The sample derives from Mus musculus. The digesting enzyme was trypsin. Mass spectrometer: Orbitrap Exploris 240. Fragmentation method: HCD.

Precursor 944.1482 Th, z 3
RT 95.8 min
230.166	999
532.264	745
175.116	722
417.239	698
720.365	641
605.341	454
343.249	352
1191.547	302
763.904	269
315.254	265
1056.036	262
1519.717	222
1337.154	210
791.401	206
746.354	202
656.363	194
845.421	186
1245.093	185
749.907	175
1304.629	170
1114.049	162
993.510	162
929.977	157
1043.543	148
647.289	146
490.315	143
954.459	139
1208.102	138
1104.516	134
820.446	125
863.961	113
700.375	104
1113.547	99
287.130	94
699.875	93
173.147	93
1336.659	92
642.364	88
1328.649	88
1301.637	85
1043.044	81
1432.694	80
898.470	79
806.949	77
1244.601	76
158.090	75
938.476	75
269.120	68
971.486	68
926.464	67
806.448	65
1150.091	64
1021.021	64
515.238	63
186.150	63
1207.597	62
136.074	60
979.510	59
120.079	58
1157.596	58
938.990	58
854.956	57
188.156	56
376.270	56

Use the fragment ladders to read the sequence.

The precursor's neutral mass is 2829.423 Da, given m/z 944.1482 and charge 3+.

In the y series, reading runs from the C-terminus and begins at water plus a proton (19.018):
y1 175.116: +156.098 = R
y3 417.239: +242.123 = maybe E + L/I; order not shown
y4 532.264: +115.025 = D
y5 647.289: +115.025 = D
y6 746.354: +99.065 = V
y7 845.421: +99.067 = V
y9 1104.516: +259.095 = maybe C(+57.02) + V, or M + Q; order not shown
y10 1191.547: +87.031 = S
y11 1304.629: +113.082 = L/I
y12 1432.694: +128.065 = Q
y13 1519.717: +87.023 = S
From the last y ion to the intact peptide (MH+): 1310.71 = residues left unassigned

b-ion series, N-terminus onward, starting at 1.007 (a proton):
b1 343.249: +342.242 = L/I with the terminal +229.16
b2 490.315: +147.066 = F
b3 605.341: +115.026 = D
b4 720.365: +115.024 = D
b5 791.401: +71.036 = A
b6 954.459: +163.058 = Y

Given the precursor mass, the b ion at 954.459 and the y ion at 1519.717 break bonds that are 357.26 apart: K(+229.16)

Reading, N- to C-terminus: (+229.16)-LFDDAYK(+229.16)SQLS[259.095 Da]VVDD[242.123 Da]R (unresolved stretches are given as masses). I and L are not distinguished.

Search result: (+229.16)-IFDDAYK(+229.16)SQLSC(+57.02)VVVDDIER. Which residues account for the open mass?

Gap 259.095 -> C(+57.02)V (259.099)
Gap 242.123 -> IE (242.127)
Total: 2829.462 Da calculated, 2829.423 Da from the precursor.

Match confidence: 99%
Ion assignments: 175.116: y1, 417.239: y3, 532.264: y4, 647.289: y5, 746.354: y6, 845.421: y7, 1104.516: y9, 1191.547: y10, 1304.629: y11, 1432.694: y12, 1519.717: y13, 938.990: y14(2+), 1056.036: y16(2+), 1113.547: y17(2+), 1244.601: y19(2+), 343.249: b1, 490.315: b2, 605.341: b3, 720.365: b4, 791.401: b5, 954.459: b6, 656.363: b7(2+), 699.875: b8(2+), 763.904: b9(2+), 820.446: b10(2+), 863.961: b11(2+), 993.510: b13(2+), 1043.044: b14(2+), 1150.091: b16(2+), 1207.597: b17(2+), 158.090: y1-NH3, 287.130: y2-NH3, 515.238: y4-NH3, 929.977: y14-H2O(2+), 854.956: b11-H2O(2+), 315.254: a1, 926.464: a6, 938.476: prec-NH3(3+), 120.079: imm. F, 136.074: imm. Y, 230.166: tag ion, 700.375: b8(2+) 13C, 1043.543: b14(2+) 13C, 1114.049: y17(2+) 13C, 1208.102: b17(2+) 13C, 1245.093: y19(2+) 13C